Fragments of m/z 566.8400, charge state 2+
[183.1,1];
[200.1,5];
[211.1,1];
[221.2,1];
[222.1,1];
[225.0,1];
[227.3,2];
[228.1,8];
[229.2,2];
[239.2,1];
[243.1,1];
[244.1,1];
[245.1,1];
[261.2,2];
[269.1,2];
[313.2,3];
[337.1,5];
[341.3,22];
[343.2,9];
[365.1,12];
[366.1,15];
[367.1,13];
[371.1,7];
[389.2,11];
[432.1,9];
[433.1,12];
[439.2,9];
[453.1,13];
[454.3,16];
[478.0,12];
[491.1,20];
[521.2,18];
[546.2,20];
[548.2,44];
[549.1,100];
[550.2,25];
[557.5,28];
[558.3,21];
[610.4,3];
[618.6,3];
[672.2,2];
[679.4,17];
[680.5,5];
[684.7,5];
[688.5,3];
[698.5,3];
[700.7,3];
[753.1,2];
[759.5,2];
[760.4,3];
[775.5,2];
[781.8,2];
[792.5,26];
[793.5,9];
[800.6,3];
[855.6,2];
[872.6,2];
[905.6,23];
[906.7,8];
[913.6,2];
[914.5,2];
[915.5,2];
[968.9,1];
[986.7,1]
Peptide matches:
- NLLLSFALNK | very strong
Chemical formula: C53H89N13O14
Calculated mass: 1131.6652 Da
Mass error: +0.2 ppm
Matched intensity: 26%
Protein: DNA repair/transcription protein MET18/MMS19 (MET18, P40469)
Location: 191-200
Protein's organism: Saccharomyces cerevisiae
Measured neutral mass: 1131.665 Da
Order not fixed by the main ion series: N1-L2, S5-F6, N9-K10
Ions assigned: 200.1 is a2; 211.1 is b2-NH3; 228.1 is b2; 261.2 is y2; 313.2 is a3; 341.3 is b3; 454.3 is b4; 679.4 is y6; 680.5 is y6 isotope; 688.5 is b6; 759.5 is b7; 775.5 is y7-NH3; 792.5 is y7; 793.5 is y7 isotope; 855.6 is b8-NH3; 872.6 is b8; 905.6 is y8; 906.7 is y8 isotope

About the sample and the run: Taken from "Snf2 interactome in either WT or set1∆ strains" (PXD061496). Taxonomy: Saccharomyces cerevisiae. The digesting enzyme was trypsin. These spectra were measured on Orbitrap Fusion. Fragment m/z values are accurate only to about 0.5.